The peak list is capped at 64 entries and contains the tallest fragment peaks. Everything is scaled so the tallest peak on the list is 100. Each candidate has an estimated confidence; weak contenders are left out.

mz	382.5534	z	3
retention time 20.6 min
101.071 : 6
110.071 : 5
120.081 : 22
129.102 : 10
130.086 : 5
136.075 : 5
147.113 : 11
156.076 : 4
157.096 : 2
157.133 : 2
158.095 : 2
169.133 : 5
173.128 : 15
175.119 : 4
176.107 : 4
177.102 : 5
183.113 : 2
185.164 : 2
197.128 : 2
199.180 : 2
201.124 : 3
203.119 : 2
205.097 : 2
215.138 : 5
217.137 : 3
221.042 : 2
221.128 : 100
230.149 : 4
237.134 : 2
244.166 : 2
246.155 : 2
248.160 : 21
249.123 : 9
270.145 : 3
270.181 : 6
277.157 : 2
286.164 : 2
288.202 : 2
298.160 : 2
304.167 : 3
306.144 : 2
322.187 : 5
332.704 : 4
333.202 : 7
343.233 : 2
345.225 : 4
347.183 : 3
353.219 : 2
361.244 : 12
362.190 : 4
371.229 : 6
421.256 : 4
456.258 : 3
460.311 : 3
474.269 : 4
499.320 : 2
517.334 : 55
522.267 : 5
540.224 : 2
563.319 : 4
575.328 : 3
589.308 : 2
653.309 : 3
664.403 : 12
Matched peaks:
110.071,Imm-H
157.133,a2
158.095,y1-17
175.119,y1
246.155,y2
277.157,y5-18^2
286.164,y5^2
322.187,b3
345.225,y3
421.256,b4
456.258,y4-18
474.269,y4
575.328,b6
Candidates, best first: {"AIHVPGPEVAR": "90%"}
PTMs: none
Share of listed intensity explained: 9%
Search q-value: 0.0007

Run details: Source species: Arabidopsis thaliana. Conditions of this sample: material: anthers; time: flower stage 12-15; genotype: QQS overexpression (35S:QQS-GFP); extract: anti-GFP immunoprecipitation. Proteolysis was carried out with trypsin. Note that the data were acquired on LTQ with HCD fragmentation.